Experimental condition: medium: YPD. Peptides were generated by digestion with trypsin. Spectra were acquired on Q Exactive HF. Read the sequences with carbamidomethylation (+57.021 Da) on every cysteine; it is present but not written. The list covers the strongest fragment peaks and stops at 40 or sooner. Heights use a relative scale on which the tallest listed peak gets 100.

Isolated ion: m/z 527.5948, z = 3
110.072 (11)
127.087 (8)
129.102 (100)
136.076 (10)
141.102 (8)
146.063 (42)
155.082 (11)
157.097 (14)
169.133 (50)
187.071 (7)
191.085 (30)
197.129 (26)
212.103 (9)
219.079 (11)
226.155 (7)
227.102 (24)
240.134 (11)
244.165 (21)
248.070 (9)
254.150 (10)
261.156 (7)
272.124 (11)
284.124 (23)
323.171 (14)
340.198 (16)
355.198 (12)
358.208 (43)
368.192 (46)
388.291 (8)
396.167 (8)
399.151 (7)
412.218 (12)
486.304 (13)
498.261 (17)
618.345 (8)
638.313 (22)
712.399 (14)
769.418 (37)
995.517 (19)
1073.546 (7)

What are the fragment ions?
{"261.156": "y2", "358.208": "y3", "486.304": "y4", "712.399": "y6", "769.418": "y7", "995.517": "y9", "498.261": "y9^2+", "219.079": "b2", "129.102": "y1-H2O", "340.198": "y3-H2O", "191.085": "a2", "254.150": "int PVG", "284.124": "int PEG", "355.198": "int PEK", "368.192": "int PVGN", "412.218": "int GPEK", "638.313": "int PEGPEK"}

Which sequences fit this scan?
MSPVGNPEGPEKPNK
Reliability: very high

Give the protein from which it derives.
Fructose-bisphosphate aldolase (FBA1, P14540), residues 312 to 326.

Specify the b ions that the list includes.
b2.

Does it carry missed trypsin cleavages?
Zero.